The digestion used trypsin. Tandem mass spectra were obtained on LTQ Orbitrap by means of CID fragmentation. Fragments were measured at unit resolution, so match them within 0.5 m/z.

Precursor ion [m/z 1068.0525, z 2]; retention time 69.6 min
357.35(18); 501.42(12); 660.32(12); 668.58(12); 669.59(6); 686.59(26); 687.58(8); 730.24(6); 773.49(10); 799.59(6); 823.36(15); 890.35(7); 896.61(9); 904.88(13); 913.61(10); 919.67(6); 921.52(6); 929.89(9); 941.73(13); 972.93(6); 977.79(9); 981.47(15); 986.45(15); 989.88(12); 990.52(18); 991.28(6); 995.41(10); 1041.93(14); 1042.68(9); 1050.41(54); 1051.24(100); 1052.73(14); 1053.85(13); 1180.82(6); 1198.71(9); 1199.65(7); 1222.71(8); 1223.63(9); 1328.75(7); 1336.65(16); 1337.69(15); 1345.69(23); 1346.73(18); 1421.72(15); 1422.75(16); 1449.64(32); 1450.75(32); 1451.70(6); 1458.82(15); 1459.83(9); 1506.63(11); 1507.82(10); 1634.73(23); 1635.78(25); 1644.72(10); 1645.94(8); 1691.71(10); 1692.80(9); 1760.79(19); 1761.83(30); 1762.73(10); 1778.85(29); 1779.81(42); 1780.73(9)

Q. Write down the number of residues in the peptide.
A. Number of residues: 20.

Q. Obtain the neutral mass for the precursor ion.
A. By the relation M = (m/z − 1.00728) × 2, M is 2134.090 Da.

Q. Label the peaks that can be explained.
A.
357.35	y3
501.42	y5
686.59	y7
799.59	y8
913.61	y9
1198.71	y11
1345.69	y12
1458.82	y13
730.24	y13^2
1644.72	y15
904.88	y16^2
1222.71	b11
1336.65	b12
1449.64	b13
1506.63	b14
1634.73	b15
1691.71	b16
1778.85	b17
1180.82	y11-H2O
1328.75	y12-NH3
660.32	b7-NH3
773.49	b8-NH3
919.67	b9-H2O
1760.79	b17-H2O
1761.83	b17-NH3
1421.72	a13
687.58	y7 13C
1199.65	y11 13C
1337.69	b12 13C
1346.73	y12 13C
1450.75	b13 13C
1459.83	y13 13C
1507.82	b14 13C
1635.78	b15 13C
1692.80	b16 13C
1762.73	b17-NH3 13C

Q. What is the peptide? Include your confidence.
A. GVGNYGEIFERNIGQGSPLK (prob. 99%)

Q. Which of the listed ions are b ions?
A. b11, b12, b13, b14, b15, b16 and b17.

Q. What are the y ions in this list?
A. y3, y5, y7, y8, y9, y11, y12, y13, y15 and y16.